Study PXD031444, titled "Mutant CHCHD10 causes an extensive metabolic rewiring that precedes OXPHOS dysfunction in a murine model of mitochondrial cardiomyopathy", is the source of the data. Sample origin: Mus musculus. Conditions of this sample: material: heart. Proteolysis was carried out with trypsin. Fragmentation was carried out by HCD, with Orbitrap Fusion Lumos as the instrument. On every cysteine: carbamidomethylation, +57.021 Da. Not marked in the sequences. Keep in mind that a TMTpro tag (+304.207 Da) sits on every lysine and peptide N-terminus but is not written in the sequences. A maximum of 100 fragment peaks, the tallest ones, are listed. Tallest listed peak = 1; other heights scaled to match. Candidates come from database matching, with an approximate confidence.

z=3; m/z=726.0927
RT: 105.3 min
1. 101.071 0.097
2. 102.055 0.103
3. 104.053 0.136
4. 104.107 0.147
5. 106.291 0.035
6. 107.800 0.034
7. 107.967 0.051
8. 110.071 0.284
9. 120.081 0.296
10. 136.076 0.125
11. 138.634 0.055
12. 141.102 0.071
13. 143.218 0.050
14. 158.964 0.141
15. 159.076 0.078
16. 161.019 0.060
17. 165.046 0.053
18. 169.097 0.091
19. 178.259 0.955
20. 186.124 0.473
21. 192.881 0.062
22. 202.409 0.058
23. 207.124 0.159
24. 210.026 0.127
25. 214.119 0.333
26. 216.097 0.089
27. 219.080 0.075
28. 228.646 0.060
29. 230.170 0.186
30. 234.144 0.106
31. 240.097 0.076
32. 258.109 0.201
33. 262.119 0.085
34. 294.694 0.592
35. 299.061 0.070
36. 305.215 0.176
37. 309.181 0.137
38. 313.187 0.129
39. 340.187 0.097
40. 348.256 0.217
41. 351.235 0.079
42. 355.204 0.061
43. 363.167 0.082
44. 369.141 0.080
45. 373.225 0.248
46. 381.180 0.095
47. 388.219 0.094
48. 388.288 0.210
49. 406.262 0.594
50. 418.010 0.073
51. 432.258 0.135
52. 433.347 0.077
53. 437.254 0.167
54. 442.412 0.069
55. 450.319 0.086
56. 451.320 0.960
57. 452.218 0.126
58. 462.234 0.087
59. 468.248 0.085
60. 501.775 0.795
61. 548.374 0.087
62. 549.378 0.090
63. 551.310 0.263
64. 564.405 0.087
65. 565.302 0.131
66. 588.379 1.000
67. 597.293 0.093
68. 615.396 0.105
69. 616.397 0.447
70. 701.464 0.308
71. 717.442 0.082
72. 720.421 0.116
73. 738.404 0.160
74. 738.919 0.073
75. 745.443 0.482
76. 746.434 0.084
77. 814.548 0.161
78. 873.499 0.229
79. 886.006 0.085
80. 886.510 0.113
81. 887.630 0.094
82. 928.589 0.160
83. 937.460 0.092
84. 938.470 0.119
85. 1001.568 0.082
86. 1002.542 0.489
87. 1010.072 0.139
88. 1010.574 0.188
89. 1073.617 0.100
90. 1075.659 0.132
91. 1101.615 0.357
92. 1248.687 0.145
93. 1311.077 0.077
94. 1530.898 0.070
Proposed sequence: TPLEQEVFNLLHK, 99%
Modifications: only the fixed ones
Chemical formula: C88[13C]14H164N20[15N]4O27
Theoretical neutral mass: 2175.2549 Da
Bond coverage: 11 of 12
Residues whose order the peaks leave open: P2-L3
Marked peaks: 588.379 y2, 451.320 y1, 406.262 b1, 294.694 y2 2+, 1002.542 b6, 745.443 b4, 616.397 b3, 1101.615 b7, 701.464 y3, 120.081 imm. F, 110.071 imm. H, 873.499 b5, 258.109 internal EQ, 305.215 tag ion, 814.548 y4, 928.589 y5, 1248.687 b8, 1075.659 y6, 720.421 precursor-NH3 3+, 886.510 y12 2+ isotope, 102.055 imm. E, 1073.617 a7, 101.071 imm. Q, 340.187 internal PLE, 262.119 internal FN, 468.248 internal PLEQ, 886.006 y12 2+, 717.442 a4, 351.235 y3 2+, 240.097 internal EQ-H2O